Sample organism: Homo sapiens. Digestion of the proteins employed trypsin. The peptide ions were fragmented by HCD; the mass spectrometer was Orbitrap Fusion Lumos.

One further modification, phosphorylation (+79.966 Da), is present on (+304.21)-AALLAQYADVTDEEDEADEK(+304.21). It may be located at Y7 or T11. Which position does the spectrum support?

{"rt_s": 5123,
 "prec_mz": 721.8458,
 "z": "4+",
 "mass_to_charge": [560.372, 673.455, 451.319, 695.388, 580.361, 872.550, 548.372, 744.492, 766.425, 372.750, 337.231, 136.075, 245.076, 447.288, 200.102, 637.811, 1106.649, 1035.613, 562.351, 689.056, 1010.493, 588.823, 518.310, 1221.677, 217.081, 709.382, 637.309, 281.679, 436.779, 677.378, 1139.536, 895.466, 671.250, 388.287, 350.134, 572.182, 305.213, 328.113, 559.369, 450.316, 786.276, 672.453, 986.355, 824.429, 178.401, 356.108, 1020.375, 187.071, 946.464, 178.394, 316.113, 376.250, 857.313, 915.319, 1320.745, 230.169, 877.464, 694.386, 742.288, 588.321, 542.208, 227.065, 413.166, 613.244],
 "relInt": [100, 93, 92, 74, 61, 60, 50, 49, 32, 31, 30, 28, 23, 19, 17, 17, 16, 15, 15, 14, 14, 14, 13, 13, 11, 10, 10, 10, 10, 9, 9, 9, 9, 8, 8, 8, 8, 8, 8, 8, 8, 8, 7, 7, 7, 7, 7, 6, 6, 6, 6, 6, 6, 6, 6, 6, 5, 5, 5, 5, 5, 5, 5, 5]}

Supporting ion data: b7 at 1035.613, b8 at 1106.649 and b9 at 1221.677. Fit: T11, not Y7. (+304.21)-AALLAQYADVT(+79.97)DEEDEADEK(+304.21), modified at T11.

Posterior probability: 99%
Ions assigned:
imm. Y	136.075
internal AD	187.071
internal AQ	200.102
internal DE-CO	217.081
internal DE-H2O	227.065
internal DE	245.076
y2-H2O 2+	281.679
intact tag	305.213
internal DEA	316.113
internal YAD	350.134
b1	376.250
b2	447.288
y1	451.319
b3	560.372
y2-H2O	562.351
y2	580.361
b4	673.455
y3-H2O	677.378
y3	695.388
b5	744.492
y4	766.425
b6	872.550
y5-H2O	877.464
y5	895.466
y6	1010.493
b7	1035.613
b8	1106.649
y7	1139.536
b9	1221.677
b10	1320.745